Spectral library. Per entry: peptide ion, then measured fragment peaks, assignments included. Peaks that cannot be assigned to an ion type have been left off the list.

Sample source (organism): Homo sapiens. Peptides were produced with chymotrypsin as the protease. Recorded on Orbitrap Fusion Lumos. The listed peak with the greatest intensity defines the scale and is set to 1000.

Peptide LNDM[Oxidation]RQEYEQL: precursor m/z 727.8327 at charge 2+
<pre>
	peak 1195.502 / 1000 = b9
	peak 243.133 / 852 = y2-NH3
	peak 242.149 / 849 = y2-H2O
	peak 903.398 / 598 = b7
	peak 240.097 / 558 = internal QE-H2O
	peak 136.076 / 541 = imm Y
	peak 1131.510 / 509 = b9-CH4SO
	peak 1066.460 / 494 = b8
	peak 260.160 / 445 = y2
	peak 101.071 / 385 = imm Q
	peak 228.134 / 298 = b2
	peak 293.111 / 261 = internal EY
	peak 598.257 / 247 = b9++
	peak 1002.463 / 232 = b8-CH4SO
	peak 258.107 / 227 = internal QE
	peak 372.177 / 208 = y3-NH3
	peak 839.401 / 202 = b7-CH4SO
	peak 421.173 / 190 = internal QEY
	peak 132.102 / 166 = y1
	peak 774.359 / 150 = b6
	peak 452.201 / 150 = b7++
	peak 102.054 / 141 = imm E
	peak 211.107 / 141 = b2-NH3
	peak 343.160 / 128 = b3
	peak 589.748 / 127 = b9-NH3++
	peak 886.371 / 125 = b7-NH3
	peak 1324.555 / 124 = y10-NH3
</pre>
Estimated confidence: secure, 99%

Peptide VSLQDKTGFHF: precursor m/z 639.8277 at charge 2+
<pre>
	peak 590.292 / 1000 = y10++
	peak 110.071 / 916 = imm H
	peak 120.081 / 799 = imm F
	peak 851.411 / 627 = y7
	peak 546.778 / 553 = y9++
	peak 736.373 / 508 = y6
	peak 187.106 / 479 = b2
	peak 303.142 / 463 = y2
	peak 979.467 / 436 = y8
	peak 159.111 / 380 = a2
	peak 101.071 / 255 = imm Q
</pre>
Estimated confidence: secure, 99%